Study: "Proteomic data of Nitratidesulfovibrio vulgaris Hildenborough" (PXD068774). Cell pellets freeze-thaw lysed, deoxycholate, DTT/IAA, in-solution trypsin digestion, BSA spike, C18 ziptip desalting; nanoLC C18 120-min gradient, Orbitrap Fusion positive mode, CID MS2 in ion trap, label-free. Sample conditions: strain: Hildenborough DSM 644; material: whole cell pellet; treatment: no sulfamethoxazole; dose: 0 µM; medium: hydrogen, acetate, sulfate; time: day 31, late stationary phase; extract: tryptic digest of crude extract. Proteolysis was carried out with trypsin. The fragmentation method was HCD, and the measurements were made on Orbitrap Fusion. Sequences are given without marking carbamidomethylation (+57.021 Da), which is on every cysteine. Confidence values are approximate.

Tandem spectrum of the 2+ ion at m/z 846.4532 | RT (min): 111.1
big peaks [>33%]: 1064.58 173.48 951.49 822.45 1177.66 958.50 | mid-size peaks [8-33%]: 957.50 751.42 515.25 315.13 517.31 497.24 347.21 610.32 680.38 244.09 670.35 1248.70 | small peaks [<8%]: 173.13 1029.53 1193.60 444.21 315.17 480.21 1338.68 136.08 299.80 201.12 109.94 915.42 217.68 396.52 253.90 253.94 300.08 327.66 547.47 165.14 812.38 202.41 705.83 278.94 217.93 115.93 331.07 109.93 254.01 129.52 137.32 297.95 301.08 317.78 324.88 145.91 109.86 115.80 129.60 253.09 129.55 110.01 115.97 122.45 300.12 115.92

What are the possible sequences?
SLNEAILEAAYGIATR
Probability: 99%

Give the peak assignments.
y3+ 347.21, y5+ 517.31, y6+ 680.38, y7+ 751.42, y8+ 822.45, y9+ 951.49, y10+ 1064.58, y11+ 1177.66, y12+ 1248.70, b2+ 201.12, b3+ 315.17, b4+ 444.21, b5+ 515.25, b5-H2O+ 497.24, b6-H2O+ 610.32, a2+ 173.13, int NE 244.09, int NEA 315.13, imm Y 136.08

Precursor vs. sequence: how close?
Expected m/z 846.4518; deviation +1.7 ppm.

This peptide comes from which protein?
Universal stress protein family (DVUA0005, Q72WT4), residues 165 to 180.